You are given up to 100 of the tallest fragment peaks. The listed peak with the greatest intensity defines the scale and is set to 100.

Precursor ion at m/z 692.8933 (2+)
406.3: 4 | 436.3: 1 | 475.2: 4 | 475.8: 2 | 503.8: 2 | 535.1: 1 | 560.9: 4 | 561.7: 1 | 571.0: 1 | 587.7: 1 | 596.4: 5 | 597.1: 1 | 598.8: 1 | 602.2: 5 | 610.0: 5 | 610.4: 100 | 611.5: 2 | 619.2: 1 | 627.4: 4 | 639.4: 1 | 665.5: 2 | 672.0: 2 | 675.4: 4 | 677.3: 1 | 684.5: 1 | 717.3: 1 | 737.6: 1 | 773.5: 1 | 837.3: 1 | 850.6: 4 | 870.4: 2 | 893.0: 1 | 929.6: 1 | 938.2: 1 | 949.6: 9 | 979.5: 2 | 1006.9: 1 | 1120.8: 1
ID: (+304.21)-TPFSLVGNVF
Match confidence: fairly confident
Alternative assignments: none in contention
Modifications: a TMTpro tag on the N-terminus
Monoisotopic mass: 1383.7723 Da
Explained intensity: 12%
Backbone bonds with an ion: 3 of 9
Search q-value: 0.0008
Taxon: Mus musculus
Termini: one end was not made by the enzyme
What each peak is:
406.3: b(1)
475.2: a(2)
850.6: b(5)
949.6: b(6)
979.5: y(9)

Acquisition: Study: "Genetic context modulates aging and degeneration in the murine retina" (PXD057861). This sample is of Mus musculus origin. Proteolysis was carried out with trypsin. Fragmentation: CID; instrument: Orbitrap Eclipse. The fragment scans are low resolution (about ±0.5 m/z).